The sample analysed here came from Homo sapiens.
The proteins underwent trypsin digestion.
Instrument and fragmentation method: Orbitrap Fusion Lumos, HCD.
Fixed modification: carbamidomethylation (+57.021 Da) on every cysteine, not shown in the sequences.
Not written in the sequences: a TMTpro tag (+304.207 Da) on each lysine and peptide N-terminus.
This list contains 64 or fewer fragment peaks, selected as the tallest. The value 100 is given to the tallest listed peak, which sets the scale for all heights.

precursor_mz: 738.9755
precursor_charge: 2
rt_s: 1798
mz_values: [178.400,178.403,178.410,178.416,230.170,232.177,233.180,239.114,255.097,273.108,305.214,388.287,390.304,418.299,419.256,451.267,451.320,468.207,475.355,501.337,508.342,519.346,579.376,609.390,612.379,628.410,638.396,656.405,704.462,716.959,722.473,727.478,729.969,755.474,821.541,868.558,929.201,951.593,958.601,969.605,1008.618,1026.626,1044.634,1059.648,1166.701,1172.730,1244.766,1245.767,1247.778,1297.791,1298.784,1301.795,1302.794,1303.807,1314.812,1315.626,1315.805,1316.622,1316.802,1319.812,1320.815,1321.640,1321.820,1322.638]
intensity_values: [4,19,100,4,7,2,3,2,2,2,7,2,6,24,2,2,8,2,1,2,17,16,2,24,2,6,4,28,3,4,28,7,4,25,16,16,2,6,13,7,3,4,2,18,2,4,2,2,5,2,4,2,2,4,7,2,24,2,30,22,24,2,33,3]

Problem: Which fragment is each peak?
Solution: 239.114 [internal TH], 305.214 [intact tag], 390.304 [a1], 418.299 [b1], 451.267 [internal THVL], 451.320 [y1], 501.337 [b2-H2O], 508.342 [y2], 519.346 [b2], 609.390 [y3], 628.410 [a3], 638.396 [b3-H2O], 656.405 [b3], 704.462 [y4-H2O], 722.473 [y4], 727.478 [a4], 729.969 [prec-H2O²⁺], 755.474 [b4], 821.541 [y5], 868.558 [b5], 951.593 [b6-H2O], 958.601 [y6], 969.605 [b6], 1008.618 [b7-H2O], 1026.626 [b7], 1059.648 [y7]

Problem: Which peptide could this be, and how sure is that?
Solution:
1. LTHVLTGK 0.99

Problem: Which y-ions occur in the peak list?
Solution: y1, y2, y3, y4, y5, y6 and y7.

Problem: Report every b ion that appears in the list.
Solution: b1, b2, b3, b4, b5, b6 and b7.

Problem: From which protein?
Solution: Stromal cell-derived factor 2-like protein 1 (SDF2L1, Q9HCN8), residues 106 to 113.